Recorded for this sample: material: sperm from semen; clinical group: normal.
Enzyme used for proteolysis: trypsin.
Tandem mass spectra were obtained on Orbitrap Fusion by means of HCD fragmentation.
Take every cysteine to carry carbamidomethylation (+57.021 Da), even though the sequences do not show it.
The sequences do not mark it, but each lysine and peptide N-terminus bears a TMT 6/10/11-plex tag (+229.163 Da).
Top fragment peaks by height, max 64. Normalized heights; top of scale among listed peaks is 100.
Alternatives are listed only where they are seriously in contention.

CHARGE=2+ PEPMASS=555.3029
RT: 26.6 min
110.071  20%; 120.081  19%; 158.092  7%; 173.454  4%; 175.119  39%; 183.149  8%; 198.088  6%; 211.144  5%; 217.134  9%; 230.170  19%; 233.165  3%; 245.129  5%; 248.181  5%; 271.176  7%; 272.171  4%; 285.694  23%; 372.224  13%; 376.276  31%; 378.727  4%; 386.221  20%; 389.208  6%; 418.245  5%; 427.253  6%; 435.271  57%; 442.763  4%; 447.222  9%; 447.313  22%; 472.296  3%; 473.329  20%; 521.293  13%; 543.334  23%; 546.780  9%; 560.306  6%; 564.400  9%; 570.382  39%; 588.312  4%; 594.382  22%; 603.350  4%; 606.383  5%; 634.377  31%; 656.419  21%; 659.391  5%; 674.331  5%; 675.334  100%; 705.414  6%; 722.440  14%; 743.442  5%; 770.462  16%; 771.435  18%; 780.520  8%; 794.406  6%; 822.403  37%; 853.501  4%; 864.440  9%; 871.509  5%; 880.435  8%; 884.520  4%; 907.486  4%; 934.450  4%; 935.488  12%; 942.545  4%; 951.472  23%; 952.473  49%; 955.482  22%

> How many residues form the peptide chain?
7 residues.

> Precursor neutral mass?
It comes to 1108.591 Da, via (m/z − 1.00728) × 2.

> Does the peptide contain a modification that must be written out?
No, none.

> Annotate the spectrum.
175.119 (y1), 435.271 (y3), 447.222 (b2), 560.306 (b3), 675.334 (b4), 822.403 (b5), 935.488 (b6), 158.092 (y1-NH3), 271.176 (y2-NH3), 418.245 (y3-NH3), 794.406 (a5), 907.486 (a6), 120.081 (Imm-F), 230.170 (intact tag)

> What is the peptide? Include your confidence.
* GCLDFLR, 98%
Likely interfering peptide: YQIHIPLPPK, charge 3, m/z 555.35; its peaks: 376.276 (y1), 473.329 (y2), 521.293 (b2), 570.382 (y3), 634.377 (b3), 771.435 (b4), 780.520 (y5), 884.520 (b5)